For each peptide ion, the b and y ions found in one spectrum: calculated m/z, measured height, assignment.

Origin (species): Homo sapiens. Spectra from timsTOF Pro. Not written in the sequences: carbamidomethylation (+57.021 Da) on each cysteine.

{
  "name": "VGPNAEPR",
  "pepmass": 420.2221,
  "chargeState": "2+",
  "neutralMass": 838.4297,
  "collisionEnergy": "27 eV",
  "Mz": [740.3686, 683.3471, 586.2944, 568.2725, 472.2514, 401.2143, 272.1717],
  "int": [658, 504, 999, 683, 580, 897, 452],
  "assignment": ["y7", "y6", "y5", "b6", "y4", "y3", "y2"]
}

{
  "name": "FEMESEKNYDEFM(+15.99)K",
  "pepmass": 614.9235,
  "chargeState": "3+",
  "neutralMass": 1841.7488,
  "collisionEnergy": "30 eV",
  "Mz": [1402.5468, 1306.5620, 1273.5042, 1090.4874, 962.3924, 881.3710, 848.8289, 848.3495, 848.3475, 783.8262, 775.3112, 753.2760, 718.3059, 701.7770, 685.2861, 653.7846, 637.2557, 624.2334, 610.2686, 570.2592, 545.7473, 537.2014, 481.6998, 441.2166, 408.1588, 294.1482, 277.1183],
  "int": [235, 153, 200, 189, 489, 264, 842, 624, 820, 999, 260, 403, 635, 375, 342, 685, 339, 503, 360, 528, 357, 268, 239, 303, 342, 496, 720],
  "assignment": ["b11", "y10", "b10", "y8", "y7", "b7", "b13^2", "y6", "y13^2", "y12^2", "b12^2", "b6", "y11^2", "b11^2", "y5", "y10^2", "b10^2", "b5", "y9^2", "y4", "y8^2", "b4", "y7^2", "y3", "b3", "y2", "b2"]
}

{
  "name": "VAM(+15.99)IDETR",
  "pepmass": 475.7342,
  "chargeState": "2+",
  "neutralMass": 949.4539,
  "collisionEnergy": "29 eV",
  "Mz": [851.3928, 780.3557, 633.3203, 520.2361, 405.2092, 318.1482, 276.1666],
  "int": [486, 545, 848, 999, 769, 375, 710],
  "assignment": ["y7", "y6", "y5", "y4", "y3", "b3", "y2"]
}

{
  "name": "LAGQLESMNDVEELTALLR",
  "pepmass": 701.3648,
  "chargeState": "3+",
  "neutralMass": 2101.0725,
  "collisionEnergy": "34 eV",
  "Mz": [1416.6311, 1287.5885, 1158.6365, 1059.4775, 1043.6095, 944.5411, 830.4077, 815.4985, 686.4559, 612.3351, 573.3719, 472.3242, 401.2871, 370.2085, 288.2030, 242.1499],
  "int": [261, 447, 116, 529, 395, 999, 290, 558, 470, 639, 807, 889, 929, 517, 720, 546],
  "assignment": ["b13", "b12", "y10", "b10", "y9", "y8", "b8", "y7", "y6", "b6", "y5", "y4", "y3", "b4", "y2", "b3"]
}

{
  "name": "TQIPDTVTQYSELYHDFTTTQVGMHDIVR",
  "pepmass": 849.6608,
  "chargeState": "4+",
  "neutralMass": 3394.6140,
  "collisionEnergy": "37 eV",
  "Mz": [1619.7847, 1363.6376, 1321.1212, 1270.5974, 1206.5681, 1125.0364, 1081.5204, 1054.5463, 1016.9991, 960.4571, 926.4877, 878.9254, 856.4411, 827.4193, 810.3959, 770.3978, 755.3934, 639.3573, 555.2773, 527.7767, 502.2984, 387.2714, 343.1976, 230.1135],
  "int": [251, 532, 479, 450, 473, 602, 526, 298, 432, 391, 315, 304, 245, 678, 339, 345, 315, 502, 310, 538, 409, 514, 999, 981],
  "assignment": ["y14", "b12", "y22^2", "y21^2", "y20^2", "y19^2", "y18^2", "y9", "y17^2", "y16^2", "y8", "y15^2", "b8", "y7", "y14^2", "y6", "b7", "y5", "b5", "y9^2", "y4", "y3", "b3", "b2"]
}

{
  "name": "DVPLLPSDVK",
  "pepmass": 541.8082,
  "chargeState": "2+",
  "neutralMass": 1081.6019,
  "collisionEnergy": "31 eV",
  "Mz": [868.5139, 771.4611, 658.3770, 545.2930, 538.3235, 448.2402, 425.2395, 246.1812],
  "int": [612, 545, 425, 999, 301, 416, 459, 497],
  "assignment": ["y8", "y7", "y6", "y5", "b5", "y4", "b4", "y2"]
}

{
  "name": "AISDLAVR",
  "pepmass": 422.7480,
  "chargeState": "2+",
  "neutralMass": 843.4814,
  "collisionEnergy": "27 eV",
  "Mz": [773.4516, 660.3675, 573.3355, 500.2715, 345.2245],
  "int": [139, 999, 152, 133, 110],
  "assignment": ["y7", "y6", "y5", "b5", "y3"]
}

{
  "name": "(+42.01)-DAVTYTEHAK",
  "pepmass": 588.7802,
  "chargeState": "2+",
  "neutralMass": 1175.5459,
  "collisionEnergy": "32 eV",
  "Mz": [948.4785, 849.4101, 748.3624, 585.2991, 484.2514, 355.2088],
  "int": [470, 854, 999, 845, 410, 871],
  "assignment": ["y8", "y7", "y6", "y5", "y4", "y3"]
}